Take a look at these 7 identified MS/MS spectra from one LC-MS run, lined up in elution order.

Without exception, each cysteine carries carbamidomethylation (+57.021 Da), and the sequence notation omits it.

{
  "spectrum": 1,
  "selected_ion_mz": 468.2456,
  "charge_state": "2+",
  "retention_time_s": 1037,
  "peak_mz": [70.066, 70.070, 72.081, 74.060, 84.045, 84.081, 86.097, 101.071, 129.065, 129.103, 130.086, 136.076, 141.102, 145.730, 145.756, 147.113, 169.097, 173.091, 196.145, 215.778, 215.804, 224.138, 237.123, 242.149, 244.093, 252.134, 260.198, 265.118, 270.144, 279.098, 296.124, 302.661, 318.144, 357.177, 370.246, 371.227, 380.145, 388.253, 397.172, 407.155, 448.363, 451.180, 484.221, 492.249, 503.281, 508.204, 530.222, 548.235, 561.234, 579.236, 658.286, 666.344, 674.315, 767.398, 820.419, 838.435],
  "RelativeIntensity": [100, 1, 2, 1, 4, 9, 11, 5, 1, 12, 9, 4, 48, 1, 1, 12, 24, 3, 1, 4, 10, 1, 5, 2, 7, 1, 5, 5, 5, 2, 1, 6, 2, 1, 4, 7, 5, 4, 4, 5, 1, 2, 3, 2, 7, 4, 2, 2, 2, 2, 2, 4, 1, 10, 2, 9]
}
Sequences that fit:
#1 PATYDQIK, 99%
Matched intensity: 88% | Neutral mass: 934.477 Da
Annotation: {"Imm-P": 70.066, "Imm-T": 74.060, "Imm-Q-NH3": 84.045, "Imm-K-NH3": 84.081, "Imm-L/I": 86.097, "Imm-Q": 101.071, "y1-H2O": 129.103, "y1-NH3": 130.086, "Imm-Y": 136.076, "a2": 141.102, "y1": 147.113, "b2": 169.097, "AT internal": 173.091, "TY-CO internal": 237.123, "a3": 242.149, "DQ internal": 244.093, "b3-H2O": 252.134, "y2": 260.198, "TY internal": 265.118, "b3": 270.144, "YD internal": 279.098, "DQI internal": 357.177, "y3-H2O": 370.246, "y3-NH3": 371.227, "TYD internal": 380.145, "y3": 388.253, "YDQ internal": 407.155, "ATYD internal": 451.180, "y4": 503.281, "TYDQ internal": 508.204, "b5-H2O": 530.222, "b5": 548.235, "b6-H2O": 658.286, "y5": 666.344, "y6": 767.398, "y7-H2O": 820.419, "y7": 838.435}

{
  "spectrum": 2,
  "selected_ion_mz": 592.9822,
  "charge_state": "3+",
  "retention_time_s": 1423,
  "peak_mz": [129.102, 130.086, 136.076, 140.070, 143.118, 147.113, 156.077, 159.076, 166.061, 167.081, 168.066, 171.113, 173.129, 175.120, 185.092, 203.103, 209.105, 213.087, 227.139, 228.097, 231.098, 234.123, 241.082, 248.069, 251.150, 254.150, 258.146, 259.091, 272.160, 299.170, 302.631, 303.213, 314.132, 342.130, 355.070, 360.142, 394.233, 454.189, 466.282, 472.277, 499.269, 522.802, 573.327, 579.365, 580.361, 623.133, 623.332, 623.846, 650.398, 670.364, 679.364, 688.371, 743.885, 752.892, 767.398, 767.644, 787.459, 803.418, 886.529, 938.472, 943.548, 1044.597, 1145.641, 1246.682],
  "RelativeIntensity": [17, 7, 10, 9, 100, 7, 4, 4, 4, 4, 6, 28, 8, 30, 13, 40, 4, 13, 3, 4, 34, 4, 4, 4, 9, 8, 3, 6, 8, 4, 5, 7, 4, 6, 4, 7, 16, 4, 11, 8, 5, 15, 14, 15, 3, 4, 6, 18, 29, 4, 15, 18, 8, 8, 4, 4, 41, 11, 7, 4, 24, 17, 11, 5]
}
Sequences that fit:
#1 GITEETTTGVHALYKR isolated at M+1, 99%
Matched intensity: 81% | Neutral mass: 1775.925 Da (M+1 peak)
Annotation: {"Imm-Y": 136.076, "a2": 143.118, "TG internal": 159.076, "b2": 171.113, "y1": 175.120, "TT-H2O internal": 185.092, "TT internal": 203.103, "HA internal": 209.105, "TE-H2O internal": 213.087, "TE internal": 231.098, "EE-H2O internal": 241.082, "b3-H2O": 254.150, "TGV internal": 258.146, "EE internal": 259.091, "b3": 272.160, "y2": 303.213, "TEE-H2O internal": 342.130, "TEE internal": 360.142, "y6++": 394.233, "y3": 466.282, "y8++": 472.277, "y9++": 522.802, "y10++": 573.327, "y4": 579.365, "y11++": 623.846, "y5": 650.398, "y12-H2O++": 679.364, "y12++": 688.371, "y13-H2O++": 743.885, "y13++": 752.892, "y6": 787.459, "y14++": 803.418, "y7": 886.529, "y8": 943.548, "y9": 1044.597, "y10": 1145.641, "y11": 1246.682}

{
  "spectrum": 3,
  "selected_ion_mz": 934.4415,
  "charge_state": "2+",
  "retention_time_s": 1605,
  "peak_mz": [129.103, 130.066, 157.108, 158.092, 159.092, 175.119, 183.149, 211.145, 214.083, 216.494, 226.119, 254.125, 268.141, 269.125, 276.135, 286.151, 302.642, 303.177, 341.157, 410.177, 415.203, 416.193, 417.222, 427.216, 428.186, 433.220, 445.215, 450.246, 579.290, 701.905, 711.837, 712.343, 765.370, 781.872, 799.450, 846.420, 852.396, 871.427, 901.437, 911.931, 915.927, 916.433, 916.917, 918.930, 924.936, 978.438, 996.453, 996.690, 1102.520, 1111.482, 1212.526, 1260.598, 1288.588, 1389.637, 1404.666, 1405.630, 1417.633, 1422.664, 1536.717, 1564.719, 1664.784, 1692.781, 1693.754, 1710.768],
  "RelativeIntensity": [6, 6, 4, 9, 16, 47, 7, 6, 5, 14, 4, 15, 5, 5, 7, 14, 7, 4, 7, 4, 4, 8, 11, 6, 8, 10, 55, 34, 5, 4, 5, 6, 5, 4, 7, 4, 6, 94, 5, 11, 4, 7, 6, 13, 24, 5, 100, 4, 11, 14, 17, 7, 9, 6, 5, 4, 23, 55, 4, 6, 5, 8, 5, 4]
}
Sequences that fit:
#1 SSGGRPLTDGSSWEFQR isolated at M+1, 99%
Matched intensity: 78% | Neutral mass: 1866.868 Da (M+1 peak)
Annotation: {"y1-H2O": 157.108, "y1-NH3": 158.092, "Imm-W": 159.092, "y1": 175.119, "PL-CO internal": 183.149, "PL internal": 211.145, "b3-H2O": 214.083, "FQ internal": 276.135, "y2-NH3": 286.151, "y2": 303.177, "a5": 417.222, "b9-H2O++": 427.216, "b5-NH3": 428.186, "y3-NH3": 433.220, "b5": 445.215, "y3": 450.246, "y4": 579.290, "y12++": 711.837, "y12++ 13C": 712.343, "y5": 765.370, "y6": 852.396, "b9": 871.427, "precursor-H2O++": 924.936, "y8-H2O": 978.438, "y8": 996.453, "b12": 1102.520, "y9": 1111.482, "y10": 1212.526, "a13": 1260.598, "b13": 1288.588, "a14": 1389.637, "y12-H2O": 1404.666, "y12-NH3": 1405.630, "b14": 1417.633, "y12": 1422.664}

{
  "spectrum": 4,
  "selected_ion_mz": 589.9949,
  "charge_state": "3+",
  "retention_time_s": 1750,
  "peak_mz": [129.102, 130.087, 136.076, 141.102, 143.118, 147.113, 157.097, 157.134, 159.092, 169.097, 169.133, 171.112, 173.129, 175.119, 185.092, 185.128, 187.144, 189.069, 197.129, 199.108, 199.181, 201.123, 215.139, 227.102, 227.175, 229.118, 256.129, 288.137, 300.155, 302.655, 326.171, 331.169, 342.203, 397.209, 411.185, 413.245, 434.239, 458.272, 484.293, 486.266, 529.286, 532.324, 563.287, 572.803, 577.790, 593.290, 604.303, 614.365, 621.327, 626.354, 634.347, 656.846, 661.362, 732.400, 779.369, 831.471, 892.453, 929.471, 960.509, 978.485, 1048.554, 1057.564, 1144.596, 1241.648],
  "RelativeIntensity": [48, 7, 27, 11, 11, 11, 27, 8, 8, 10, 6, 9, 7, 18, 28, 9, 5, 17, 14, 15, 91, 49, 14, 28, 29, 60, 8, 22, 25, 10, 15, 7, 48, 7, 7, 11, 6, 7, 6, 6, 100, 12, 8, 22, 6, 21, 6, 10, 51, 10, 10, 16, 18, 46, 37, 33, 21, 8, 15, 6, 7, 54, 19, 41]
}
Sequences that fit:
#1 LLDLAPSPEVAEQTRK isolated at M+1, 99%
Matched intensity: 74% | Neutral mass: 1766.963 Da (M+1 peak)
Annotation: {"y1-H2O": 129.102, "y1-NH3": 130.087, "AP-CO internal": 141.102, "VA-CO internal": 143.118, "y1": 147.113, "PS-CO internal": 157.097, "LA-CO internal": 157.134, "AP internal": 169.097, "VA internal": 171.112, "PS internal": 185.092, "LA internal": 185.128, "PE-CO internal": 199.108, "a2": 199.181, "LD-CO internal": 201.123, "PE internal": 227.102, "b2": 227.175, "LD internal": 229.118, "APS internal": 256.129, "DLA internal": 300.155, "PEV internal": 326.171, "b3": 342.203, "DLAP internal": 397.209, "PSPE internal": 411.185, "y9++": 529.286, "y4": 532.324, "y10++": 572.803, "y11++": 621.327, "y12++": 656.846, "y5": 661.362, "y6": 732.400, "y7": 831.471, "y8": 960.509, "y9": 1057.564, "y10": 1144.596, "y11": 1241.648}

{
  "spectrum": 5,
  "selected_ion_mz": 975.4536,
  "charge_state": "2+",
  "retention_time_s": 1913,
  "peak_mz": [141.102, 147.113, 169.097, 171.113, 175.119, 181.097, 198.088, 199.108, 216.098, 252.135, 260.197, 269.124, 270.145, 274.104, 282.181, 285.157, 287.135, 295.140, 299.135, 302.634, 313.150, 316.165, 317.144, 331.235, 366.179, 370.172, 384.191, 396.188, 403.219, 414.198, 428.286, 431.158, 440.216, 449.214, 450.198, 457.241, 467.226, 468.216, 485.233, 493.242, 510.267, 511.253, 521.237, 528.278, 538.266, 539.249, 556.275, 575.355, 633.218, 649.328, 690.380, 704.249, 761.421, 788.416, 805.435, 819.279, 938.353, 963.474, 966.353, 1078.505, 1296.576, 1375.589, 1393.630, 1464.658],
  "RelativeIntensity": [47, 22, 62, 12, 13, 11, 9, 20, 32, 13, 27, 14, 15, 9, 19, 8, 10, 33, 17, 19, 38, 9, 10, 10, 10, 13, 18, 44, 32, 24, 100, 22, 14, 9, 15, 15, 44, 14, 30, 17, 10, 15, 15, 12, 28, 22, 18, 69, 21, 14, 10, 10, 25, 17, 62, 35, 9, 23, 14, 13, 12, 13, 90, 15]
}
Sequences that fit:
#1 APTNTAPSMDSDADFPALK isolated at M+1, 99%
Matched intensity: 73% | Neutral mass: 1948.893 Da (M+1 peak)
Annotation: {"a2": 141.102, "y1": 147.113, "b2": 169.097, "PT-CO internal": 171.113, "PT-H2O internal": 181.097, "TN-H2O internal": 198.088, "PT internal": 199.108, "TN internal": 216.098, "b3-H2O": 252.135, "y2": 260.197, "NTA-H2O internal": 269.124, "b3": 270.145, "SDA internal": 274.104, "PAL internal": 282.181, "NTA internal": 287.135, "PTN-H2O internal": 295.140, "TNT-H2O internal": 299.135, "PTN internal": 313.150, "FPA internal": 316.165, "TNT internal": 317.144, "y3": 331.235, "b4-H2O": 366.179, "b4": 384.191, "PTNT internal": 414.198, "y4": 428.286, "PSMD internal": 431.158, "a5": 457.241, "b5-H2O": 467.226, "b5-NH3": 468.216, "b5": 485.233, "a6": 528.278, "b6-H2O": 538.266, "b6-NH3": 539.249, "b6": 556.275, "y5": 575.355, "PSMDSD internal": 633.218, "y6": 690.380, "y7": 761.421, "y9": 963.474, "y10": 1078.505, "y12": 1296.576, "y13": 1393.630, "y14": 1464.658}

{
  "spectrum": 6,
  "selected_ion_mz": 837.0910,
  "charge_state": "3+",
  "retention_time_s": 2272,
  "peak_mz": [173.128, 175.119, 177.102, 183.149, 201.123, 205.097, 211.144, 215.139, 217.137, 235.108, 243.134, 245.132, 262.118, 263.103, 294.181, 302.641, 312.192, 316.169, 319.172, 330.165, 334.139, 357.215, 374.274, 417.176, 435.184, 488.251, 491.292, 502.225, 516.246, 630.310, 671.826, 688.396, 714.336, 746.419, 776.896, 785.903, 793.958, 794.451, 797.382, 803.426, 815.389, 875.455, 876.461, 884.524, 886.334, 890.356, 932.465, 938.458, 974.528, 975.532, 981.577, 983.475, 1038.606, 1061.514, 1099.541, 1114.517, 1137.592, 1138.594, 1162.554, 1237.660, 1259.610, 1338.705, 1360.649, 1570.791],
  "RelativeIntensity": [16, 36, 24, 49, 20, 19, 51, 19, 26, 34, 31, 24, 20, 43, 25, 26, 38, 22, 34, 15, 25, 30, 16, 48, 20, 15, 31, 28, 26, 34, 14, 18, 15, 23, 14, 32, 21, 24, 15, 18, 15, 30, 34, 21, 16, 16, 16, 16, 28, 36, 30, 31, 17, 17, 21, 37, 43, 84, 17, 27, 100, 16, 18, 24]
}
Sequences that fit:
#1 AGFGSLELYPLTPTEEDQADVKK isolated at M+1, 90%
Matched intensity: 26% | Neutral mass: 2508.251 Da (M+1 peak)
Annotation: {"GFG internal": 262.118, "PLT-H2O internal": 294.181, "PLT internal": 312.192, "SLE internal": 330.165, "y3": 374.274, "y11++": 630.310, "y12-H2O++": 671.826, "y6": 688.396, "y14-H2O++": 776.896, "y14++": 785.903, "y7": 803.426, "y8": 932.465, "b9": 938.458, "y9": 1061.514, "y10": 1162.554, "y11": 1259.610, "y12": 1360.649, "y14": 1570.791}

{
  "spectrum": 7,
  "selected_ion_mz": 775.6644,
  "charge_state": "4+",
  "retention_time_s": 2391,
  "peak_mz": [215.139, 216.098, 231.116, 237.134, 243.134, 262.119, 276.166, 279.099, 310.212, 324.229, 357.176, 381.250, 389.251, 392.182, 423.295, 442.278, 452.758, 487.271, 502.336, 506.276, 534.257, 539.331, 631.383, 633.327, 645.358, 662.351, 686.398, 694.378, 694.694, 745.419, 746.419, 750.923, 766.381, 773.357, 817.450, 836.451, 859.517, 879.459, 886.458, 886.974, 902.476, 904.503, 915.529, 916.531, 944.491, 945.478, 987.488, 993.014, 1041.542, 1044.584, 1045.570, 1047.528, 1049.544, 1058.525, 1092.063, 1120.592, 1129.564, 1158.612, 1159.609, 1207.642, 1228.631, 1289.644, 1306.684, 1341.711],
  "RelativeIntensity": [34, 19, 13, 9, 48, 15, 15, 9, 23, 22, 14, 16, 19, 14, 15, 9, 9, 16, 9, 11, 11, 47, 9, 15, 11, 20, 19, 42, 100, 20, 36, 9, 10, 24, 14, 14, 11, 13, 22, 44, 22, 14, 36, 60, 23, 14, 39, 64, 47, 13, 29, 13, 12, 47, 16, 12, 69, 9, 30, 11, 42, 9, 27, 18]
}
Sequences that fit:
#1 AAVDYLIAVTPPDTGNLPVATDELPPHRR isolated at M+1, 99%
Matched intensity: 41% | Neutral mass: 3098.628 Da (M+1 peak)
Annotation: {"LPV internal": 310.212, "b4": 357.176, "LPVA internal": 381.250, "DYL internal": 392.182, "y7++": 452.758, "b6": 633.327, "y5-NH3": 645.358, "y18+++": 662.351, "y12++": 694.378, "y19+++": 694.694, "b7": 746.419, "y13++": 750.923, "b8": 817.450, "y15++": 836.451, "y16++": 886.974, "y7": 904.503, "b9": 916.531, "y17++": 944.491, "y18++": 993.014, "y19++": 1041.542, "y20++": 1092.063, "y9": 1120.592}

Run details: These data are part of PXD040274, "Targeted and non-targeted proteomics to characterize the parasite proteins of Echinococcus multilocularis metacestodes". The sample was sourced from Echinococcus multilocularis. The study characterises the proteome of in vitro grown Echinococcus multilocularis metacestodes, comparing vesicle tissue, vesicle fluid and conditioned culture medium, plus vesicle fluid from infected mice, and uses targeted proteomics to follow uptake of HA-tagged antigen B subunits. Sample details: material: metacestode vesicle tissue; method: nanoLC C18, Q Exactive, data-dependent label-free. Enzyme used for proteolysis: trypsin. Acquired with HCD fragmentation.